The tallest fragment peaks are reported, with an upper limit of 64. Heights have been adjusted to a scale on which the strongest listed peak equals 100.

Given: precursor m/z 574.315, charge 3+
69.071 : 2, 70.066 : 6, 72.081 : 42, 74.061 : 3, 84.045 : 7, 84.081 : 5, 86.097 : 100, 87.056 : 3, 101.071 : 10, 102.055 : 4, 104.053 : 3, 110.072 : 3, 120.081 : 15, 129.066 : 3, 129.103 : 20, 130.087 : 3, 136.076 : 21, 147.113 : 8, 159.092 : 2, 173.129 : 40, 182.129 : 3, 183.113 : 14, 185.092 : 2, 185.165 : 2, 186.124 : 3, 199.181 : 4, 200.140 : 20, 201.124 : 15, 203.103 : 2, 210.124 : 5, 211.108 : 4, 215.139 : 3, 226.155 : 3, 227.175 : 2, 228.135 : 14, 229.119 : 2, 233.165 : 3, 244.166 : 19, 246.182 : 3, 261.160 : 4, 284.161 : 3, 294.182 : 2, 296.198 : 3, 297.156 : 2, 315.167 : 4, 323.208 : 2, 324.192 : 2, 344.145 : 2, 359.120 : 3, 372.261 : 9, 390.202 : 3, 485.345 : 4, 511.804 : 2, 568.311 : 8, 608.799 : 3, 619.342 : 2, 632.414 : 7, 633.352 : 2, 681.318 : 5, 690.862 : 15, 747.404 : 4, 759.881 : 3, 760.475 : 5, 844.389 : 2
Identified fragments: y1+ (147.113); y1++ (74.061); y2+ (244.166); y3+ (372.261); y4+ (485.345); y5+ (632.414); y6+ (760.475); y8++ (511.804); y11++ (633.352); y12++ (690.862); y13++ (747.404); b2+ (228.135); y1-H2O+ (129.103); y1-NH3+ (130.087); y2-H2O+ (226.155); b2-H2O+ (210.124); b2-NH3+ (211.108); b3-H2O+ (323.208); b3-NH3+ (324.192); b7-H2O+ (681.318); b8-H2O+ (844.389); a1+ (101.071); a2+ (200.140); parent-H2O+++ (568.311); int. GA (129.066); int. IN(+0.98)-CO (201.124); int. IN(+0.98) (229.119); int. FL-CO (233.165); int. FL (261.160); int. IN(+0.98)D (344.145); int. N(+0.98)DGA (359.120); imm P (70.066); imm V (72.081); imm Q-NH3 (84.045); imm K-NH3 (84.081); imm L/I (86.097); imm F (120.081); imm Y (136.076)
Peptide candidates:
* QVIN(+0.98)DGAYVQFLKPK | 98%
Formula: C80H125N19O23; Calculated mass: 1719.9196 Da; Backbone bonds with an ion: 10 of 14; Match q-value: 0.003; Protein match: Large subunit ribosomal protein L10-like (CNAG_03739, J9VKV8); Taxon: Cryptococcus neoformans; Precursor neutral mass: 1719.923 Da

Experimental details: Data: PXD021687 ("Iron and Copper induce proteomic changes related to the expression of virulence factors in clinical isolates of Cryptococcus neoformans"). Derived from Cryptococcus neoformans VNI. Enzyme: trypsin. Analysis was carried out on Q Exactive HF.